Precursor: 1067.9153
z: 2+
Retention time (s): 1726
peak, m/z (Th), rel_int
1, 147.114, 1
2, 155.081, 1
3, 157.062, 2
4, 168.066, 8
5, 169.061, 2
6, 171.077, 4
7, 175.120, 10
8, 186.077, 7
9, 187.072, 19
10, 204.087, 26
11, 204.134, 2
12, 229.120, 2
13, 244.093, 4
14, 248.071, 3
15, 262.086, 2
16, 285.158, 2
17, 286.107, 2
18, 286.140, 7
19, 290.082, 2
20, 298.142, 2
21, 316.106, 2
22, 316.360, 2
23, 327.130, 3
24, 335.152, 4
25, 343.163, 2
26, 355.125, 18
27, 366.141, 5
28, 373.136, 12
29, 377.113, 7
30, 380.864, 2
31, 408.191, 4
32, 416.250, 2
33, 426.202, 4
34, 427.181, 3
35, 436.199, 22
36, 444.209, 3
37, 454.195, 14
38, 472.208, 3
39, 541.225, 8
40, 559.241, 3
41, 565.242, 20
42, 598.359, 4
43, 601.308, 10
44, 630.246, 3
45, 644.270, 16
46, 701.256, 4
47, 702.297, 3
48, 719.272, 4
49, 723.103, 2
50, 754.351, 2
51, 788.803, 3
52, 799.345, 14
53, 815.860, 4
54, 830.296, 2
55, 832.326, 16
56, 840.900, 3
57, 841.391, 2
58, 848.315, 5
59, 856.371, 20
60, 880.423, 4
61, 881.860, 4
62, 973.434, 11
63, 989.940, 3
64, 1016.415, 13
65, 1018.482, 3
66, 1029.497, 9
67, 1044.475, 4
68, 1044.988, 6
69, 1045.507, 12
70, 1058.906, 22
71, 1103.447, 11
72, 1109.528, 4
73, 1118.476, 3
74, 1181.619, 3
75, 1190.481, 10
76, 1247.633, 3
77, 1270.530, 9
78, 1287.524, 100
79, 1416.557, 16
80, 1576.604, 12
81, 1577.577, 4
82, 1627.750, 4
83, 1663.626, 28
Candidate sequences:
1. EGGEVSC[Carbamidomethyl]EPSSC[Carbamidomethyl]GPHETC[Carbamidomethyl]R - near certain, 99%
Mods: carbamidomethylation on C7, carbamidomethylation on C12 and carbamidomethylation on C18; Formula: C81H127N27O35S3; Monoisotopic mass: 2133.8150 Da; Error: +0.5 ppm; Source protein: IgGFc-binding protein (FCGBP, Q9Y6R7); Precursor neutral mass: 2133.816 Da
Assignments:
- 175.120: y1
- 335.152: y2
- 436.199: y3
- 565.242: y4
- 702.297: y5
- 799.345: y6
- 856.371: y7
- 1016.415: y8
- 1103.447: y9
- 1190.481: y10
- 1287.524: y11
- 644.270: y11++
- 1416.557: y12
- 1576.604: y13
- 788.803: y13++
- 1663.626: y14
- 832.326: y14++
- 881.860: y15++
- 187.072: b2
- 244.093: b3
- 373.136: b4
- 472.208: b5
- 559.241: b6
- 719.272: b7
- 848.315: b8
- 169.061: b2-H2O
- 355.125: b4-H2O
- 454.195: b5-H2O
- 541.225: b6-H2O
- 701.256: b7-H2O
- 830.296: b8-H2O
- 444.209: a5
- 1058.906: p-H2O++
- 155.081: internal GP
- 229.120: internal EV
- 248.071: internal SC[Carbamidomethyl]
- 262.086: internal TC[Carbamidomethyl]
- 286.140: internal GEV
- 290.082: internal C[Carbamidomethyl]E
- 343.163: internal GGEV
- 377.113: internal SC[Carbamidomethyl]E

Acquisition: The sample was sourced from Homo sapiens. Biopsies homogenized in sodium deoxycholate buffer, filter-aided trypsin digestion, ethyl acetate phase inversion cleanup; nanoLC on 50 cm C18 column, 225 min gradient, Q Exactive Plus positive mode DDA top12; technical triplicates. Conditions of this sample: material: colon mucosa biopsy; clinical group: rheumatoid arthritis, gastrointestinal healthy; method: label-free LC-MS/MS, Q Exactive Plus, positive DDA. enzyme=trypsin. Note that fragmentation was by HCD.